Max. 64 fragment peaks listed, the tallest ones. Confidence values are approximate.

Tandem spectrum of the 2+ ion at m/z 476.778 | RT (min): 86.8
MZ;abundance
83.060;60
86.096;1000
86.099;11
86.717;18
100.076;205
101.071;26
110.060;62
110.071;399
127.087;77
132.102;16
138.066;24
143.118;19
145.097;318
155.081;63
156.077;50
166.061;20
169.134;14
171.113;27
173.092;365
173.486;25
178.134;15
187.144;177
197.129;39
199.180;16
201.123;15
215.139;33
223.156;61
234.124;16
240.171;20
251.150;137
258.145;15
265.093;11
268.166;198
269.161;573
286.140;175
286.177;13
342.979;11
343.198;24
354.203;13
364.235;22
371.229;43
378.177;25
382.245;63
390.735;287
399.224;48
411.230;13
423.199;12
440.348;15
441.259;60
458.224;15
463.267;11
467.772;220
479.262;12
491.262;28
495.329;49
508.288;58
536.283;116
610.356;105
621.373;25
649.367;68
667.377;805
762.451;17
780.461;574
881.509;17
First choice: ATIGDLIHL [99%]
PTMs: none | Monoisotopic mass: 951.5389 Da | Bonds covered: 8 of 8 | Protein match: Leucine-rich repeat protein 1 (LRR1, Q96L50) | Observed mass: 951.541 Da
Annotated peaks: 86.096 (imm. L/I); 110.071 (imm. H); 132.102 (y1); 143.118 (int(IG-CO)); 145.097 (a2); 155.081 (b2-H2O); 171.113 (int(IG)); 173.092 (b2); 187.144 (int(TI-CO)); 197.129 (int(TI-H2O)); 215.139 (int(TI)); 251.150 (y2-H2O); 268.166 (b3-H2O); 269.161 (y2); 286.140 (int(IGD)); 286.177 (b3); 343.198 (b4); 364.235 (y3-H2O); 382.245 (y3); 390.735 (y7(2+)); 399.224 (int(IGDL)); 411.230 (b8(2+)); 441.259 (y8(2+)); 458.224 (b5); 467.772 (precursor-H2O(2+)); 479.262 (int(DLIH)); 495.329 (y4); 610.356 (y5); 649.367 (y6-H2O); 667.377 (y6); 762.451 (y7-H2O); 780.461 (y7); 881.509 (y8)

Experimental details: Taxon: Homo sapiens. The sample: run type: fraction series; strain: SK-N-MC expressing HLA-A*02:01; material: cells; health: Ewing sarcoma; treatment: interferon gamma; dose: 100 IU/mL; time: 24 h; extract: HLA class I peptides (bb7.2 immunoprecipitation); fraction: 2. The peptides were not produced by a protease digestion step. Fragmentation: HCD; instrument: Orbitrap Fusion.